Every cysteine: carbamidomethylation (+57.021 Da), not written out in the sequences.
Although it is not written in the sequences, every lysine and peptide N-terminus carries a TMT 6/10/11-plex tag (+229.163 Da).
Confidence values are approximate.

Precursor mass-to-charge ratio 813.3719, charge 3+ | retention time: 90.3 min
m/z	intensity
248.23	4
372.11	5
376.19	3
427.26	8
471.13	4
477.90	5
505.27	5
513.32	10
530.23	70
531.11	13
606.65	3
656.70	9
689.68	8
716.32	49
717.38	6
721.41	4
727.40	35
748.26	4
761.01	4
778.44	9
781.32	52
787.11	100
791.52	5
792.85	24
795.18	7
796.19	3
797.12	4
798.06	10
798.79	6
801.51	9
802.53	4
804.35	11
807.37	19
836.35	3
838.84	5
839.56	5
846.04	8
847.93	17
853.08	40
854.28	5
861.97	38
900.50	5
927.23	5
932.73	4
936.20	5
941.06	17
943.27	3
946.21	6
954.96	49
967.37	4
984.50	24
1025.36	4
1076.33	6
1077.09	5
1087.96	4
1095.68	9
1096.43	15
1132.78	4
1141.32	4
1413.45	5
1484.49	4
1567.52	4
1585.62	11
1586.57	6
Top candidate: CDLVN(-17.03)YSYGEATHWPNSGR
Confidence in the match: low, 55%
Competing matches: something else (low, 45%)
Measured neutral mass: 2437.094 Da
Interpreted peaks:
- 530.23: y5
- 954.96: b14(2+)
- 716.32: y6
- 853.08: y7 or b13-H2O(2+)
- 861.97: b13(2+)
- 807.37: precursor-H2O(3+)
- 531.11: y5 13C
- 1585.62: b12
- 804.35: y14-NH3(2+) or y14-H2O(2+)
- 513.32: y9(2+)
- 427.26: y7(2+)
- 1586.57: b12 13C
- 477.90: y8(2+)
- 1413.45: b10
- 505.27: b2
- 1025.36: y9
- 1484.49: b11
- 1132.78: b18(2+)
- 967.37: y17(2+)
- 836.35: y7-NH3

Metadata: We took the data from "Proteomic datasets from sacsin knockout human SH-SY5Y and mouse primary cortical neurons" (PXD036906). This one is from Mus musculus. Protease: trypsin. Peptides were fragmented with CID. Fragment m/z values are accurate only to about 0.5.